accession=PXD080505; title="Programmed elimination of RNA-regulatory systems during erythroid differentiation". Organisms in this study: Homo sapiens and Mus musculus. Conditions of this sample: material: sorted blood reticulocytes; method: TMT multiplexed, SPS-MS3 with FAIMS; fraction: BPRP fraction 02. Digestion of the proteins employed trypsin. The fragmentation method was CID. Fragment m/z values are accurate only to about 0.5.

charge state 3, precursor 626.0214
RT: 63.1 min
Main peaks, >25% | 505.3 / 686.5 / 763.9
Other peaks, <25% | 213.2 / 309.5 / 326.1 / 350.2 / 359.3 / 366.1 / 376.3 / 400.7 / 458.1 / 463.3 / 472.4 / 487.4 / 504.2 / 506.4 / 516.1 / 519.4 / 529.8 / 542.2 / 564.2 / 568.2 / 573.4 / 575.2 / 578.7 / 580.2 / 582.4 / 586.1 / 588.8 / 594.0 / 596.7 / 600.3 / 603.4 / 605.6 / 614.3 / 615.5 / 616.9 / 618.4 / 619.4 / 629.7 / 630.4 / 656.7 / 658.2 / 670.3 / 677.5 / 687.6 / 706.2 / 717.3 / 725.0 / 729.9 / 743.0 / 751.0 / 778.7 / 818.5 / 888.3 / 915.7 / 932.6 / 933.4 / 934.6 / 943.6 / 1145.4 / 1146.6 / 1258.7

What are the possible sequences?
[TMT6plex]-GMVTVTDPDLIEK[TMT6plex]
Match probability: 0.99
Could also be: none close

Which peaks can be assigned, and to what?
b11++	686.5
y2	505.3
b7	933.4
y6++	472.4
y1	376.3
y3 or b4	618.4
b5	717.3
b12++	751.0
y2 M+1	506.4
b4-H2O	600.3
y9++ or b10++	629.7
y6	943.6
y2-H2O	487.4
y11++	729.9
b6	818.5
b6-H2O++	400.7
y7++	529.8
b9++	573.4
b7 M+1	934.6

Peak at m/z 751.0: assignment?
Peak m/z 751.0 -> b12++: the first 12 residues (GMVTVTDPDLIE), charge 2+.